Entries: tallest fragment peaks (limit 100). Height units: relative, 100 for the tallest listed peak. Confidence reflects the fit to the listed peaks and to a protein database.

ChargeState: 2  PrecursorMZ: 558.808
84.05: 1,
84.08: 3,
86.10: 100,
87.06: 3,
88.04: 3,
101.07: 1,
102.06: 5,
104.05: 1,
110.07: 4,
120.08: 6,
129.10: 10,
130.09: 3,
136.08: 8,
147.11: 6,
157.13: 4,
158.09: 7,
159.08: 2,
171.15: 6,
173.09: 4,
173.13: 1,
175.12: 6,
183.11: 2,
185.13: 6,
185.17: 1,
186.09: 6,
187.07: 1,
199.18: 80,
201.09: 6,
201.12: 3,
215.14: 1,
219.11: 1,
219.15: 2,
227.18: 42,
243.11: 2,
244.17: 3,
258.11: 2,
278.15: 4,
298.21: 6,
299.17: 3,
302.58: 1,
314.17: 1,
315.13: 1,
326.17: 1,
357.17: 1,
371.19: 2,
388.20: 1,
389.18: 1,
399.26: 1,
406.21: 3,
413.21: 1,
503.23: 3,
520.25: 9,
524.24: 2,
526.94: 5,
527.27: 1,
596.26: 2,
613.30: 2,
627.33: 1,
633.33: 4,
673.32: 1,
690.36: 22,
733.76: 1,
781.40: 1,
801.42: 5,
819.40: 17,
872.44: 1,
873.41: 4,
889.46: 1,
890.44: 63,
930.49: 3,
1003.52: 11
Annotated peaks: E-H2O immonium at 84.05, K-NH3 immonium at 84.08, L/I immonium at 86.10, N immonium at 87.06, Q immonium at 101.07, E immonium at 102.06, M immonium at 104.05, y1-H2O at 129.10, y1-NH3 at 130.09, y1 at 147.11, int LA-CO at 157.13, int EG-CO at 159.08, int AE-CO at 173.09, int LA at 185.13, int EG at 187.07, a2 at 199.18, int AE at 201.09, b2 at 227.18, int NQ at 243.11, int AEG at 258.11, y2 at 278.15, b3 at 298.21, int LAE at 314.17, int LAEG at 371.19, y3-H2O at 388.20, y3-NH3 at 389.18, y3 at 406.21, int GLNQ at 413.21, y4-NH3 at 503.23, y4 at 520.25, y6 at 690.36, y7 at 819.40, y8-H2O at 872.44, y8-NH3 at 873.41, y8 at 890.44, y9 at 1003.52
Assignment: LLAEGLNQMK (99%)
Matched intensity: 82%
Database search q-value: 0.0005
Measured neutral mass: 1115.601 Da
Residues the ladder does not order: G5-L6

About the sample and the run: For digestion, trypsin was used. The mass spectrometer was Q Exactive HF.